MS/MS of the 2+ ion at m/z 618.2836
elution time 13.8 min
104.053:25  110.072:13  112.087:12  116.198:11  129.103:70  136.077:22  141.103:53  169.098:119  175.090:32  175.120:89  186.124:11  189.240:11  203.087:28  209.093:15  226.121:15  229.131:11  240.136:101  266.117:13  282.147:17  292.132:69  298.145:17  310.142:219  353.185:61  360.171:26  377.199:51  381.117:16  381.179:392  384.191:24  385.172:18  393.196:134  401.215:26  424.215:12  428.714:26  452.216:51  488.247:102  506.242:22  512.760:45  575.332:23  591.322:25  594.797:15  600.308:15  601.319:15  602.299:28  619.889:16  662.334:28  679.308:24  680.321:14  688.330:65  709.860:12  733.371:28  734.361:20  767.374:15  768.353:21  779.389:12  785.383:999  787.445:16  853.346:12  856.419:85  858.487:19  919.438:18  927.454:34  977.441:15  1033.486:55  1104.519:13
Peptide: MAGGGEAGVEMAR (0.90)
Modified residues: none
Theoretical neutral mass: 1234.5434 Da
Explained intensity: 12%
Bond coverage: 8 of 12
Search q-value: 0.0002
Measured neutral mass: 1234.553 Da
Residues whose order the peaks leave open: G5-E6, G8-V9, M11-A12
Assignments:
175.120  y1 +R
377.199  y3 +MA
506.242  y4 +E
662.334  y6 +GV
733.371  y7 +A
919.438  y9 +GE
1033.486  y11 +GG
1104.519  y12 +A
203.087  b2 +MA
229.131  y2-NH3
360.171  y3-NH3
175.090  a2
104.053  immonium M
112.087  immonium R-NH3

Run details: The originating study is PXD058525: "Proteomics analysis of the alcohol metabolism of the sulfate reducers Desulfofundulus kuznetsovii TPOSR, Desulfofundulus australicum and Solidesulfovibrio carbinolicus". The enzyme used for digestion was trypsin. These are HCD spectra acquired on Orbitrap Exploris 480.